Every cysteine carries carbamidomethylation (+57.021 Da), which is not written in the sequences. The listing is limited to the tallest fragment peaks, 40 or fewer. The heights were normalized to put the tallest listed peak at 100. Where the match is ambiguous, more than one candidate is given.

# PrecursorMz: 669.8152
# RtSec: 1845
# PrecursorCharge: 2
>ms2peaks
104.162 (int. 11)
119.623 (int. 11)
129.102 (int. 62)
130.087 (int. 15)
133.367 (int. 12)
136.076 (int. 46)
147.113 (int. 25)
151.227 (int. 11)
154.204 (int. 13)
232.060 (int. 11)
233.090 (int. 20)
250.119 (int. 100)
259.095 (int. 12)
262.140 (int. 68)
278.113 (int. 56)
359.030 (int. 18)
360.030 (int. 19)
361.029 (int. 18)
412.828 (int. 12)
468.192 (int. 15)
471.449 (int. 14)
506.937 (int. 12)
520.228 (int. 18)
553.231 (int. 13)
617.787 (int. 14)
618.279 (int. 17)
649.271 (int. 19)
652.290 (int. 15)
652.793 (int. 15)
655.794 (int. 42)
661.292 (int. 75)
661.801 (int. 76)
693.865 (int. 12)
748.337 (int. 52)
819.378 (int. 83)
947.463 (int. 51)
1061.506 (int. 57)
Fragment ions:
129.102,y1-H2O
130.087,y1-NH3
136.076,immonium Y
147.113,y1
250.119,a2
259.095,internal EE
262.140,y2
278.113,b2
520.228,y4
649.271,y5
661.292,p-NH3++
748.337,y6
819.378,y7
947.463,y8
1061.506,y9
Sequence: NYNKAVEEEDK
Assignment confidence: 99%
Runners-up: none close
Calculated mass: 1337.6099 Da | Explained intensity: 65% | Cleavages seen: 8 of 10 | From protein: 26S proteasome non-ATPase regulatory subunit 14 (PSMD14, O00487) | Protein positions: 254-264 | Precursor neutral mass: 1337.616 Da

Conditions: Sample organism: Homo sapiens. Sample conditions: material: colorectal tissue, microdissected cells (FFPE); clinical group: adenoma. Proteolysis: trypsin. Method used for fragmentation: HCD.